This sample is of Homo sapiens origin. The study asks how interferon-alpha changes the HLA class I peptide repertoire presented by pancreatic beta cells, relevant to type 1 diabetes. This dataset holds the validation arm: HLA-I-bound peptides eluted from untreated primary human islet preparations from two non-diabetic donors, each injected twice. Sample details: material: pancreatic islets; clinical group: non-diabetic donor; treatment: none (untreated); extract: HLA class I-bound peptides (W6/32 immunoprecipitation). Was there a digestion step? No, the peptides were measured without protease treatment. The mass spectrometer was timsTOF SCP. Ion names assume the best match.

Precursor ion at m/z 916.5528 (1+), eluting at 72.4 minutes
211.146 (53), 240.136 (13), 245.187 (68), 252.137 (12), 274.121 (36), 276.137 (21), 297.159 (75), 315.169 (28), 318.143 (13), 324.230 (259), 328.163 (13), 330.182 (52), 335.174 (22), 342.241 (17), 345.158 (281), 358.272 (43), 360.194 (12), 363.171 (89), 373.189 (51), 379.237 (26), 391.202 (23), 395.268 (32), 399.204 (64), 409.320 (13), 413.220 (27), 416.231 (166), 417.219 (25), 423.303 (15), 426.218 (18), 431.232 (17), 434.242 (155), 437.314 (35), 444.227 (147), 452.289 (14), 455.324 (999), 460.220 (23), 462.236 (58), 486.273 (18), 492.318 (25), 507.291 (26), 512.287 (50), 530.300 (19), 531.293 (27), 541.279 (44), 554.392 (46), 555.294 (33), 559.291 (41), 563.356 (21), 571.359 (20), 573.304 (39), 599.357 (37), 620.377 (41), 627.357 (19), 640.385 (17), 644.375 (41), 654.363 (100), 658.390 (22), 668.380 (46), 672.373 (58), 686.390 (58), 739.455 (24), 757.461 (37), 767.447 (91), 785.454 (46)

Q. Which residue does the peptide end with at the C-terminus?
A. L/I = leucine or isoleucine.

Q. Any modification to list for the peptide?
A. No, none to report.

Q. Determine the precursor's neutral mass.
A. 915.546 Da; that is (m/z − 1.00728) times 1.

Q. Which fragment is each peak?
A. {"245.187": "y2 +LI", "358.272": "y3 +L", "455.324": "y4 +P", "554.392": "y5 +V", "276.137": "b3 +AGF", "363.171": "b4 +S", "462.236": "b5 +V", "559.291": "b6 +P", "672.373": "b7 +L", "785.454": "b8 +L", "437.314": "y4-H2O", "345.158": "b4-H2O", "444.227": "b5-H2O", "541.279": "b6-H2O", "654.363": "b7-H2O", "767.447": "b8-H2O", "335.174": "a4", "434.242": "a5", "531.293": "a6", "644.375": "a7", "757.461": "a8", "211.146": "PL internal", "324.230": "PLL internal", "391.202": "GFSV internal", "423.303": "VPLL internal", "431.232": "FSVP internal"}

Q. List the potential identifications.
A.
#1 AGFSVPLLI	0.98

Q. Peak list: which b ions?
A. b3, b4, b5, b6, b7 and b8.

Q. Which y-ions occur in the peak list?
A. y2, y3, y4 and y5.

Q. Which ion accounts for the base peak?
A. m/z 455.324 represents y4, namely the last 4 residues (PLLI), charge 1+.